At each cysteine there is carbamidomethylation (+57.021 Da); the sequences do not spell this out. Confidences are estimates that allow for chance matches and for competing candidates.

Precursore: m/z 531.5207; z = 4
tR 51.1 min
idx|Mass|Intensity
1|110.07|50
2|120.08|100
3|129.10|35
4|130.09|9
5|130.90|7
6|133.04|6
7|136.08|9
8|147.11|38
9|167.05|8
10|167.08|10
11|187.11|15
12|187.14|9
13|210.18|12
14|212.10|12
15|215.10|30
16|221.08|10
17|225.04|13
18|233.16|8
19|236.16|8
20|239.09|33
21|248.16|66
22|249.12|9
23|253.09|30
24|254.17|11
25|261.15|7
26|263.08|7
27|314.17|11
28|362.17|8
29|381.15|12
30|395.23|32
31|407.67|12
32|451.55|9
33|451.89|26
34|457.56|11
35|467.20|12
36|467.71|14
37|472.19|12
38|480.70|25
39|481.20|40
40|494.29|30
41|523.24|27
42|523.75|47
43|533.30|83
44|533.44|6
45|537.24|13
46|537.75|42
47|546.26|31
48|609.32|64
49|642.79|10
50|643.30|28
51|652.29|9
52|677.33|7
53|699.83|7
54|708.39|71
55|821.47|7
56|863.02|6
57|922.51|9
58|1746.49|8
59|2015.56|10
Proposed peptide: HDQKGSCFIQTLVDVFTK (99%)
Theoretical neutral mass: 2122.0517 Da
Error: +0.9 ppm
Bonds covered: 11 of 17
From protein: Caspase-14 (CASP14, P31944)
Protein positions: 180-197
Species: Homo sapiens
Observed mass: 2122.054 Da
Peak annotations:
110.07 imm. H
120.08 imm. F
129.10 y1-H2O
130.09 y1-NH3
133.04 imm. C(cam)
147.11 y1
187.11 internal VD-CO
215.10 internal VD
248.16 y2
249.12 internal FT
253.09 b2
314.17 internal VDV
362.17 internal DVF
381.15 b3
395.23 y3
480.70 b8++
494.29 y4
537.24 b9++
609.32 y5
642.79 b11-H2O++
699.83 b12-NH3++
708.39 y6
821.47 y7

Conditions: Organism of origin: Homo sapiens. Fragmentation technique: HCD.